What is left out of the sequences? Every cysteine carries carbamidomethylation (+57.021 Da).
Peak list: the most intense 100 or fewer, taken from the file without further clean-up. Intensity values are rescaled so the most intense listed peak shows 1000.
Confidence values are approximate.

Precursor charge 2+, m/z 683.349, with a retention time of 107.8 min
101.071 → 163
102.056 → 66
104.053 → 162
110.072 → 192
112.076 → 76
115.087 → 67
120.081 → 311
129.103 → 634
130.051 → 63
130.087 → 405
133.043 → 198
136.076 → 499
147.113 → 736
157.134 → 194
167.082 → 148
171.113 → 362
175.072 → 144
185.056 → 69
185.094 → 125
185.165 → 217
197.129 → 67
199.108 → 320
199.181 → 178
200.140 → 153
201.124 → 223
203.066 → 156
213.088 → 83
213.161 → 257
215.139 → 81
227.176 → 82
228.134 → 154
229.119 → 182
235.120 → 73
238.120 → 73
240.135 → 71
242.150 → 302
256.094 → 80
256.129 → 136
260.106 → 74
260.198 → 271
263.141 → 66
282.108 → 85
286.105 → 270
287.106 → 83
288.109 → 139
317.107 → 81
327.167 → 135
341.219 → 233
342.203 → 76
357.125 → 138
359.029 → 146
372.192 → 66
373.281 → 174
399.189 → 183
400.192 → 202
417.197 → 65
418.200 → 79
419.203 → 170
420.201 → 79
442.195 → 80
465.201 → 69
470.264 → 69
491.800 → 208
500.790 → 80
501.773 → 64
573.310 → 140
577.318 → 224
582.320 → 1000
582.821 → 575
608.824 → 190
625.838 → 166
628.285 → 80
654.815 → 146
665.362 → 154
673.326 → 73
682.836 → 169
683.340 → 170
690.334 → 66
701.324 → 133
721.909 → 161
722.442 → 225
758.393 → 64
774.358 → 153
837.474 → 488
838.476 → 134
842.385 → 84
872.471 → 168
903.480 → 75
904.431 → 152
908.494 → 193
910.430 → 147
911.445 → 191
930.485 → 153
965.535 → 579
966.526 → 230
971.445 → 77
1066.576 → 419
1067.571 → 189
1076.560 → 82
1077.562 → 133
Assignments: 147.113 y1+ +K | 260.198 y2+ +I | 373.281 y3+ +I | 722.442 y6+ +SYV | 837.474 y7+ +N[Deamidated] | 908.494 y8+ +A | 965.535 y9+ +G | 1066.576 y10+ +T | 582.320 y11++ +P | 625.838 y12++ +S | 203.066 b2+ +DS | 129.103 y1-H2O+ | 130.087 y1-NH3+ | 573.310 y11-H2O++ | 185.056 b2-H2O+ | 282.108 b3-H2O+ | 175.072 a2+ | 238.120 int(PTG-H2O) | 256.129 int(PTG) | 327.167 int(PTGA) | 442.195 int(PTGAN[Deamidated]) | 465.201 int(N[Deamidated]SYV) | 136.076 immonium Y | 582.821 y11++ isotope | 838.476 y7+ isotope | 1067.571 y10+ isotope
Proposed peptide: DSPTGAN[Deamidated]SYVIIK
Confidence in the match: 0.99
PTMs: deamidation on N7
Organism: Homo sapiens
Precursor neutral mass: 1364.683 Da

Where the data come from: The specimen is from Homo sapiens. Recorded for this sample: material: colorectal tissue, microdissected cells (FFPE); clinical group: adenoma. Enzyme: trypsin. Fragment ions were generated by HCD.